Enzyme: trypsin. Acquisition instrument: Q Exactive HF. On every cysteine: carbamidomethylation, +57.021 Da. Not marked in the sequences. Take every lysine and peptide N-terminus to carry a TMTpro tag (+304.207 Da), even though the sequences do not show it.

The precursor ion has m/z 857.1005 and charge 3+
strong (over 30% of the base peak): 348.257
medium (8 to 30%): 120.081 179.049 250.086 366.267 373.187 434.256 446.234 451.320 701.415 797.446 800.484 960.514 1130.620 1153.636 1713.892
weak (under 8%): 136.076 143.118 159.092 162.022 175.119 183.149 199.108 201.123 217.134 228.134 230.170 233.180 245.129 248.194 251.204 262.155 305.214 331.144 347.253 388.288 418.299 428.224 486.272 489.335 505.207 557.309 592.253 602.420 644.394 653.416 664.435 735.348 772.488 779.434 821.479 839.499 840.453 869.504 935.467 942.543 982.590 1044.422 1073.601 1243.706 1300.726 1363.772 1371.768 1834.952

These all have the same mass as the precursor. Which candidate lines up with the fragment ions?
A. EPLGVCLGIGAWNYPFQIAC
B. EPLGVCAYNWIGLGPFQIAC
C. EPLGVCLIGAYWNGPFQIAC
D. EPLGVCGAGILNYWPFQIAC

Best fit: A
Count of matched b and y ions: 14 for A, 9 for B, 11 for C and 10 for D.

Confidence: 99%
Identified fragments:
| m/z | ion |
|---|---|
| 800.484 | b5 |
| 179.049 | y1 |
| 701.415 | b4 |
| 434.256 | b1 |
| 960.514 | b6 |
| 1130.620 | b8 |
| 373.187 | int. VCL |
| 120.081 | imm F |
| 250.086 | y2 |
| 159.092 | imm W |
| 644.394 | b3 |
| 1073.601 | b7 |
| 331.144 | int. CLG |
| 305.214 | tag ion |
| 136.076 | imm Y |
| 1243.706 | b9 |
| 1371.768 | b11 |
| 735.348 | y6 |
| 486.272 | int. PFQI |
| 772.488 | a5 |
| 1834.952 | b14 |
| 557.309 | int. PFQIA |
| 1300.726 | b10 |
| 228.134 | int. GIG |